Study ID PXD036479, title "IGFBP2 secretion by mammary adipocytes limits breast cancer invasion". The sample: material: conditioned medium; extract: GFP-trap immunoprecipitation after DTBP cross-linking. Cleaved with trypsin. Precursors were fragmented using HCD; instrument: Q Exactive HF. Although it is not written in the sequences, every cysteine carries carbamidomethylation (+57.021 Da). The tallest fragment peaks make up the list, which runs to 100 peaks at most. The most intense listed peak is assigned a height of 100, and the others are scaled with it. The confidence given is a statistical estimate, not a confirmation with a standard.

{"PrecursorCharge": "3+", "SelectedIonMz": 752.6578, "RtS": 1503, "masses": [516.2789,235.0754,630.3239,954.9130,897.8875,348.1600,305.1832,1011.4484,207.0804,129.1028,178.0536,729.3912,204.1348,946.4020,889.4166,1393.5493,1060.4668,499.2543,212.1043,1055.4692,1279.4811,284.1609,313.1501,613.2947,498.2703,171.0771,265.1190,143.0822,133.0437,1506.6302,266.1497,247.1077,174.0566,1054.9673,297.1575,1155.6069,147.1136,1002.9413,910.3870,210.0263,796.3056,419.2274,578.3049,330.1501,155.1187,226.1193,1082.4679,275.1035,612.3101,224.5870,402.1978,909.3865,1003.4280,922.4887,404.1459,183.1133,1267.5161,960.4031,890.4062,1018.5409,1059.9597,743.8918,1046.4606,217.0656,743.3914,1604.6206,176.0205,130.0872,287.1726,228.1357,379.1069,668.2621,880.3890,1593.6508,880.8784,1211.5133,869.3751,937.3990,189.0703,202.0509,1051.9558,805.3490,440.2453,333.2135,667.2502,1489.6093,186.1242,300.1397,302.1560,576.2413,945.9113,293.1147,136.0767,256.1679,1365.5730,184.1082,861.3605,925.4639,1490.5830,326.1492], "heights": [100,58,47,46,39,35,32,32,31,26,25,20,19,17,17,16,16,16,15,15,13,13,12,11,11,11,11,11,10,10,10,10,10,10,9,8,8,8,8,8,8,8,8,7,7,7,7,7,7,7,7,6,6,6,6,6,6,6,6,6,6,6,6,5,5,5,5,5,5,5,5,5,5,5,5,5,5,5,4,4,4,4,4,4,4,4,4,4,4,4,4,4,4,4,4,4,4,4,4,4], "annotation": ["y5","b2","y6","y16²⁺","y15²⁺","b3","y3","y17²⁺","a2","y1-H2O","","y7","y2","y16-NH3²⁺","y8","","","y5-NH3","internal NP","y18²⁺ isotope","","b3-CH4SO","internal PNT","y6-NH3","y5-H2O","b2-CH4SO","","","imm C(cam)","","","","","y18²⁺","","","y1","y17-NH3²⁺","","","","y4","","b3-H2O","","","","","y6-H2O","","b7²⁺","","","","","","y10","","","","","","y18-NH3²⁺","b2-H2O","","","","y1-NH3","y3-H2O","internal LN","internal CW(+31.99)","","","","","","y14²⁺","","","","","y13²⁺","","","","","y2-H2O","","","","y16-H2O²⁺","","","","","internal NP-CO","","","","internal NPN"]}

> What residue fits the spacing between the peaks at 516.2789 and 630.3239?
The gap is 114.0450, which matches asparagine (N), residue mass 114.0429.

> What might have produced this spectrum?
M(+15.99)SLNGQRGECW(+31.99)CVNPNTGK
Reliability: 85%

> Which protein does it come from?
Insulin-like growth factor-binding protein 2 (IGFBP2, P18065), residues 274 to 292.